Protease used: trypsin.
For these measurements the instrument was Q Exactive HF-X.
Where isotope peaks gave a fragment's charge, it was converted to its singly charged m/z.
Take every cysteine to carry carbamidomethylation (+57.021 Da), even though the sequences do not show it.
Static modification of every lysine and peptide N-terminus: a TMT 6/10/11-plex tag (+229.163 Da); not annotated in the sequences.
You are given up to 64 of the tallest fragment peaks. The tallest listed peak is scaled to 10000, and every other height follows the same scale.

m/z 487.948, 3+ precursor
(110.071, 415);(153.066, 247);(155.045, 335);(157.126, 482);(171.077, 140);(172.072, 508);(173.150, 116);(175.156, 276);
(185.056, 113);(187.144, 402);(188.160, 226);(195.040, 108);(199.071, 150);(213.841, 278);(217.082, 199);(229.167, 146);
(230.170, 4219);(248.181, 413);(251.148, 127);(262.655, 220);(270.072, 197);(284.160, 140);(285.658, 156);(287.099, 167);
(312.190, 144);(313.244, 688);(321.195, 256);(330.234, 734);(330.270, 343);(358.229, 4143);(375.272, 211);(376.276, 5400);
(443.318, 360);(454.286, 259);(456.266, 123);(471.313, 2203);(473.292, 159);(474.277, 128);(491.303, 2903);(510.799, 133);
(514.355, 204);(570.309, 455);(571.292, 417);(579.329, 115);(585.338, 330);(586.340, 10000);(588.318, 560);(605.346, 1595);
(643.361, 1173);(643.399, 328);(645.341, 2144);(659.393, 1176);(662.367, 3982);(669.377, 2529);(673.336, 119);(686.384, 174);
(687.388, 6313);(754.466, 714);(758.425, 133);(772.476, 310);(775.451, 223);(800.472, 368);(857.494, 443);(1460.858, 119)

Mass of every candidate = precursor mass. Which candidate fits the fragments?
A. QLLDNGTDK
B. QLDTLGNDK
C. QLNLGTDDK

Option B: QLDTLGNDK.

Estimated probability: 0.99
Peak assignments: {"internal GN": 172.072, "internal DT-H2O": 199.071, "internal DT": 217.082, "intact tag": 230.170, "internal GND": 287.099, "a1+": 330.234, "b1+": 358.229, "y1+": 376.276, "a2+": 443.318, "b2-NH3+": 454.286, "b2+": 471.313, "y2-H2O+": 473.292, "y2-NH3+": 474.277, "y2+": 491.303, "b3+": 586.340, "y3-NH3+": 588.318, "y3+": 605.346, "y4-NH3+": 645.341, "a4+": 659.393, "y4+": 662.367, "b4-H2O+": 669.377, "b4+": 687.388, "y5-NH3+": 758.425, "a5+": 772.476, "y5+": 775.451, "b5+": 800.472, "b6+": 857.494}